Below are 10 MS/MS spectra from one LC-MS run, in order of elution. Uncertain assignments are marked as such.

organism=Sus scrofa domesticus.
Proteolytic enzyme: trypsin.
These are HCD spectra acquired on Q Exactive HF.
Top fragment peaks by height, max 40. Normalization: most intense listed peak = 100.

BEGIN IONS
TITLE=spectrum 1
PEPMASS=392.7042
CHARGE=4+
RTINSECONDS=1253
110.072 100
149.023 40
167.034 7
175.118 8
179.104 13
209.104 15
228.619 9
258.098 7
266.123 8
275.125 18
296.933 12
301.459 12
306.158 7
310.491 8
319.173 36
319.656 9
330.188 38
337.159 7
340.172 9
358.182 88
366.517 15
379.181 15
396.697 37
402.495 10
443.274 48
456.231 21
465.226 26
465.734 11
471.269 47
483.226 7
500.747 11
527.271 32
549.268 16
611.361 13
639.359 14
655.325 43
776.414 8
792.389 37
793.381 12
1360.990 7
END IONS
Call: RGGSLPAHHQAHGSR (99%)
Fragment ions:
- Imm-H, 110.072
- y1+, 175.118
- AH internal, 209.104
- y4++, 228.619
- HQ internal, 266.123
- HH internal, 275.125
- PAH internal, 306.158
- y8+++, 310.491
- y3+, 319.173
- y6-NH3++, 319.656
- a4+, 330.188
- HQA internal, 337.159
- b4-H2O+, 340.172
- b4+, 358.182
- y10+++, 366.517
- y7++, 396.697
- a5+, 443.274
- y4+, 456.231
- y8++, 465.226
- b5+, 471.269
- y9++, 500.747
- y5+, 527.271
- y10++, 549.268
- a7+, 611.361
- b7+, 639.359
- y6+, 655.325
- b8+, 776.414
- y7+, 792.389

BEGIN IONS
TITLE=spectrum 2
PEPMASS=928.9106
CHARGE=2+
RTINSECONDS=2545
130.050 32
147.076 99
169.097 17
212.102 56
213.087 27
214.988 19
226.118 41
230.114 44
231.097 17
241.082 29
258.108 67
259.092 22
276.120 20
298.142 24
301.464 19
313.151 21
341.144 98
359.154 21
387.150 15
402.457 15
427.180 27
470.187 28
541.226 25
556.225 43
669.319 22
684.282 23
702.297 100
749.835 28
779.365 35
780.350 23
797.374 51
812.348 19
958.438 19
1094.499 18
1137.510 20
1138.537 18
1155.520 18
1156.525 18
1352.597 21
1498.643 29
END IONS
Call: AGTEPQDEAKQPAEEEQ (90%)
Fragment ions:
- y1-NH3+, 130.050
- y1+, 147.076
- PA internal, 169.097
- b3-H2O+, 212.102
- TE-H2O internal, 213.087
- PQ internal, 226.118
- b3+, 230.114
- TE internal, 231.097
- y2-H2O+, 258.108
- y2-NH3+, 259.092
- y2+, 276.120
- PAE internal, 298.142
- b4-H2O+, 341.144
- b4+, 359.154
- y3-H2O+, 387.150
- PAEE internal, 427.180
- EPQD internal, 470.187
- PQDEA internal, 541.226
- PAEEE internal, 556.225
- PQDEAK internal, 669.319
- y6-H2O+, 684.282
- y6+, 702.297
- y13++, 749.835
- y7-H2O+, 812.348
- y8+, 958.438
- b11-H2O+, 1137.510
- b11+, 1155.520
- b11+ M+1, 1156.525
- y13+, 1498.643

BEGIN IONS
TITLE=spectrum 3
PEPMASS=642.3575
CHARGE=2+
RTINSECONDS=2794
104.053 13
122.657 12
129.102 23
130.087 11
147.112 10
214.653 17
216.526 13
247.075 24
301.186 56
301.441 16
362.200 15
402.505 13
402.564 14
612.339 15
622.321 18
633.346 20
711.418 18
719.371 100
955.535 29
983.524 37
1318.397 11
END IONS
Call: RGDIIGVQGSPGK (90%)
Fragment ions:
- y1-H2O+, 129.102
- y1-NH3+, 130.087
- y1+, 147.112
- y3+, 301.186
- b6+, 612.339
- precursor-H2O++, 633.346
- b7+, 711.418
- a10+, 955.535
- b10+, 983.524

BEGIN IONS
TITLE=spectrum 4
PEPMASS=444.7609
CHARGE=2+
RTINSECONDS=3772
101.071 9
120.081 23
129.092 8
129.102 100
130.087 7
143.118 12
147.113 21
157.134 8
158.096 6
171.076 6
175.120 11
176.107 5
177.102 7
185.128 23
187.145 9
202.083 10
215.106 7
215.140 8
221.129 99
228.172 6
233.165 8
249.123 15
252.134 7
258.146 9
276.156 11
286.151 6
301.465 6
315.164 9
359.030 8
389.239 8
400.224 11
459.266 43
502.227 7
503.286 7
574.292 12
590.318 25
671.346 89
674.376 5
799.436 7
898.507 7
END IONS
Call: KLGSNIEK (75%); alternatively NKEKLEK (15%)
Fragment ions (top candidate):
- y1-H2O+, 129.102
- y1-NH3+, 130.087
- y1+, 147.113
- y2-H2O+, 258.146
- y2+, 276.156
- y6-H2O++, 315.164
- y3+, 389.239
- y4+, 503.286
- y5+, 590.318

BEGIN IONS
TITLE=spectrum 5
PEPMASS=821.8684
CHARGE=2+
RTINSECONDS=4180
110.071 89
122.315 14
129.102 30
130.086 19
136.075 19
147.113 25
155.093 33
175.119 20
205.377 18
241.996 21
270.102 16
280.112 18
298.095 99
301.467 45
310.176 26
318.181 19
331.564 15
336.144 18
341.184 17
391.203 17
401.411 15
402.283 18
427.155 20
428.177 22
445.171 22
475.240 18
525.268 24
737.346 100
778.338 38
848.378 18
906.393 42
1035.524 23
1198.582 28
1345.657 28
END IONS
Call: HC[+57.0215]FYGLQPDSQYK (99%)
Fragment ions:
- Imm-H, 110.071
- y1-H2O+, 129.102
- y1-NH3+, 130.086
- Imm-Y, 136.075
- y1+, 147.113
- a2+, 270.102
- b2+, 298.095
- y2+, 310.176
- b3-H2O+, 427.155
- QPDS internal, 428.177
- b3+, 445.171
- y4+, 525.268
- y6+, 737.346
- b6+, 778.338
- y7-NH3+, 848.378
- b7+, 906.393
- y9+, 1035.524
- y10+, 1198.582
- y11+, 1345.657

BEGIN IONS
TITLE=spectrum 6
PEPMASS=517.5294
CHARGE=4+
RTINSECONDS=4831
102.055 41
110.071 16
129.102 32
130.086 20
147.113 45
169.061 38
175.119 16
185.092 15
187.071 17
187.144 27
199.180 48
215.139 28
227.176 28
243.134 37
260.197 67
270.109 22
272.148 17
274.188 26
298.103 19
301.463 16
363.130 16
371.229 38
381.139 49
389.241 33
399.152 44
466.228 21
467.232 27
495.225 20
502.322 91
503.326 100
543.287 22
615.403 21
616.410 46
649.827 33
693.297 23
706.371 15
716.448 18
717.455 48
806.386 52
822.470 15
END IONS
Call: LRVPEGPGPHEELLPGDVR (90%)
Fragment ions:
- Imm-E, 102.055
- Imm-H, 110.071
- y1+, 175.119
- y5++, 272.148
- y2+, 274.188
- y5+, 543.287
- b12++, 649.827
- b13++, 706.371

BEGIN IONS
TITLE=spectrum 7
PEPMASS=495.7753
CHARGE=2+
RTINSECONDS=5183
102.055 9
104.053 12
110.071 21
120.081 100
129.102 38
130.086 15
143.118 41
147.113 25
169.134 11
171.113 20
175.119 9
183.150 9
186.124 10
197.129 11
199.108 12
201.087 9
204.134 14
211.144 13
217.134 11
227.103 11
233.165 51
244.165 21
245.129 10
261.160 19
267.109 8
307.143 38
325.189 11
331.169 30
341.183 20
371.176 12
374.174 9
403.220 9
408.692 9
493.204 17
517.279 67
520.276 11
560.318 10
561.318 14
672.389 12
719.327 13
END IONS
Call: FLNVPLC[+57.0215]K (95%)
Fragment ions:
- Imm-F, 120.081
- y1-H2O+, 129.102
- y1-NH3+, 130.086
- y1+, 147.113
- a2+, 233.165
- b2+, 261.160
- y2+, 307.143
- PLC[+57.0215] internal, 371.176
- y4+, 517.279

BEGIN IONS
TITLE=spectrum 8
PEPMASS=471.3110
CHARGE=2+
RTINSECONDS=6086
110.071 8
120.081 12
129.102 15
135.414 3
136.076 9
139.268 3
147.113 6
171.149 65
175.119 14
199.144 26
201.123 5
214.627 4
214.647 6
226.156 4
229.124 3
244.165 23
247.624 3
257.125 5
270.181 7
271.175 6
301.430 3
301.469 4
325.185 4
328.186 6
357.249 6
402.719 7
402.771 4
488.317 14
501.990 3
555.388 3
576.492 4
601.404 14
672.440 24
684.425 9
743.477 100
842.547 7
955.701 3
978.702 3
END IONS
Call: VVAALSLLR (99%)
Fragment ions:
- a2+, 171.149
- y1+, 175.119
- b2+, 199.144
- LS internal, 201.123
- b3+, 270.181
- y2-NH3+, 271.175
- y4+, 488.317
- y5+, 601.404
- y6+, 672.440
- y7+, 743.477
- y8+, 842.547

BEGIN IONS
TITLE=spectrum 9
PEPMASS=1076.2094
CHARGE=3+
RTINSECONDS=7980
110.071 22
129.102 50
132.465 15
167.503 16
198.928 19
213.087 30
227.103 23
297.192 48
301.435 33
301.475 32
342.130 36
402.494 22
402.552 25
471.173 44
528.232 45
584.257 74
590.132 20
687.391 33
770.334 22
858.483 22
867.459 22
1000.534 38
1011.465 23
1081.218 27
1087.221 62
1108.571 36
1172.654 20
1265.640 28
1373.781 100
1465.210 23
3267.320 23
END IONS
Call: IPEDEIWQSEPESVDVPAKPITTTFLER (60%)
Fragment ions:
- PAK internal, 297.192
- PED internal, 342.130
- PEDE internal, 471.173
- PESVD internal, 528.232
- b5+, 584.257
- y12++, 687.391
- PEDEIW internal, 770.334
- y7+, 867.459
- y18++, 1000.534
- b8+, 1011.465
- y20++, 1108.571
- y22++, 1265.640
- y12+, 1373.781

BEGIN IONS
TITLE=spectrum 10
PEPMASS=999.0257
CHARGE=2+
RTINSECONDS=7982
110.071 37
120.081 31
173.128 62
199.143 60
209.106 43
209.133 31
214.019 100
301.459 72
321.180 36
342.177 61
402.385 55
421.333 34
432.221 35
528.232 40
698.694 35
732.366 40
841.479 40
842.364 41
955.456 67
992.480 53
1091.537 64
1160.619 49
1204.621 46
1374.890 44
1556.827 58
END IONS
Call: VVGGQPAEVGDFPWQVAIK (60%)
Fragment ions:
- Imm-F, 120.081
- b2+, 199.143
- VGGQ internal, 342.177
- y7+, 841.479
- b11-NH3+, 992.480
- y10+, 1160.619
- y14+, 1556.827